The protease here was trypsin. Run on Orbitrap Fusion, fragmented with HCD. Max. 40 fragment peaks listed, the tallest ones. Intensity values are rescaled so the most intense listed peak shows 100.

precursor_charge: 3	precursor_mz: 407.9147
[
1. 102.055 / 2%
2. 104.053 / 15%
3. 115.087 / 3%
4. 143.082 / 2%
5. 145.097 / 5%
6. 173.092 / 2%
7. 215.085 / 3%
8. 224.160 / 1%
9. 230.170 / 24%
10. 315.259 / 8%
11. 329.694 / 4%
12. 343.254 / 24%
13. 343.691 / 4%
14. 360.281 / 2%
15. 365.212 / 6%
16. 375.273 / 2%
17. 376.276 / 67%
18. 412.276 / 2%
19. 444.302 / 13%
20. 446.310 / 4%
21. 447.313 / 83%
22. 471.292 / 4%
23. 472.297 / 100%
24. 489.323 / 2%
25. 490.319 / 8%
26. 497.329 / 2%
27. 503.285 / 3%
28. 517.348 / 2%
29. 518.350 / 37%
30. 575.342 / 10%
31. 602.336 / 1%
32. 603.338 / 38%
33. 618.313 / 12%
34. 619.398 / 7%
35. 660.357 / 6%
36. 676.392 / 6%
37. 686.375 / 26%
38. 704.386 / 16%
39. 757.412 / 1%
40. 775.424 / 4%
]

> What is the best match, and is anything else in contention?
[TMT6plex]-LEMTAAK[TMT6plex]
Reliability: very high, 98%

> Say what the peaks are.
376.276 [y1] | 447.313 [y2] | 224.160 [y2²⁺] | 518.350 [y3] | 619.398 [y4] | 343.254 [b1] | 472.297 [b2] | 603.338 [b3] | 704.386 [b4] | 775.424 [b5] | 686.375 [b4-H2O] | 757.412 [b5-H2O] | 315.259 [a1] | 444.302 [a2] | 575.342 [a3] | 676.392 [a4] | 115.087 [internal AA-CO] | 143.082 [internal AA] | 145.097 [internal TA-CO] | 173.092 [internal TA] | 102.055 [E immonium] | 104.053 [M immonium] | 230.170 [whole tag]

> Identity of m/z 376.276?
Identity of m/z 376.276: y1 - the last residue (K), charge 1+.